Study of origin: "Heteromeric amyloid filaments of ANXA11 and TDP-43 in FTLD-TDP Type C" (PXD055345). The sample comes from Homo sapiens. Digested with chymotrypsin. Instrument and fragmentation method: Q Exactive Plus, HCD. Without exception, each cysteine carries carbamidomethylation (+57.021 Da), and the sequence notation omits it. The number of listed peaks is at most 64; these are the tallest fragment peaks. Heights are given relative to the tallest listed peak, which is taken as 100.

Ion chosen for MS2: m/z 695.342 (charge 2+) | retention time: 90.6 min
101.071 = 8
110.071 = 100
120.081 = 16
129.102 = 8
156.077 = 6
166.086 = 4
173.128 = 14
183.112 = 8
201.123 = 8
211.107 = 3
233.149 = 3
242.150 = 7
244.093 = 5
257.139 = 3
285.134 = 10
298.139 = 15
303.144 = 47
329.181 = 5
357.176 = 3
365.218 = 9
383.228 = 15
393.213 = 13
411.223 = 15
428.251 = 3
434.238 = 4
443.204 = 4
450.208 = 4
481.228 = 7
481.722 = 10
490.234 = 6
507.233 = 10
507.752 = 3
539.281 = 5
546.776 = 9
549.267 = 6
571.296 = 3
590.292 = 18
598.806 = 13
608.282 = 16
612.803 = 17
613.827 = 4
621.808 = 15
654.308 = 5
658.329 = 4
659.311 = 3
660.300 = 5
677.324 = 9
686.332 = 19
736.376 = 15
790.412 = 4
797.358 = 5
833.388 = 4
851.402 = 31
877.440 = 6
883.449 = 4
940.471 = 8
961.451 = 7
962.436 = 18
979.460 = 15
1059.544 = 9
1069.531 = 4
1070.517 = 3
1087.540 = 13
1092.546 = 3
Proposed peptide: (-17.03)-QVSLQDKTGFHF [99%]
PTMs: cyclisation to pyroglutamate on the N-terminus
Theoretical neutral mass: 1388.6725 Da
Bonds covered: 10 of 11
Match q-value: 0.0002
Neutral mass: 1388.669 Da
Explained peaks: 101.07 is immonium Q, 110.07 is immonium H, 120.08 is immonium F, 166.09 is y1, 173.13 is int. SL-28, 183.11 is a2, 201.12 is int. SL, 211.11 is b2, 242.15 is int. LQ, 244.09 is int. QD, 285.13 is y2-18, 298.14 is b3, 303.14 is y2, 329.18 is int. SLQ, 357.18 is int. LQD, 383.23 is a4, 393.21 is b4-18, 411.22 is b4, 428.25 is int. VSLQ, 434.24 is int. KTGF, 443.20 is int. TGFH, 450.21 is y3, 481.23 is y8-18^2, 481.72 is y8-17^2, 490.23 is y8^2, 507.23 is y4, 539.28 is b5, 546.78 is y9^2, 590.29 is y10^2, 608.28 is y5, 612.80 is b11^2, 654.31 is b6, 686.33 is prec-18^2, 736.38 is y6, 833.39 is y7-18, 851.40 is y7, 883.45 is b8, 940.47 is b9, 961.45 is y8-18, 962.44 is y8-17, 979.46 is y8, 1059.54 is a10, 1069.53 is b10-18, 1070.52 is b10-17, 1087.54 is b10, 1092.55 is y9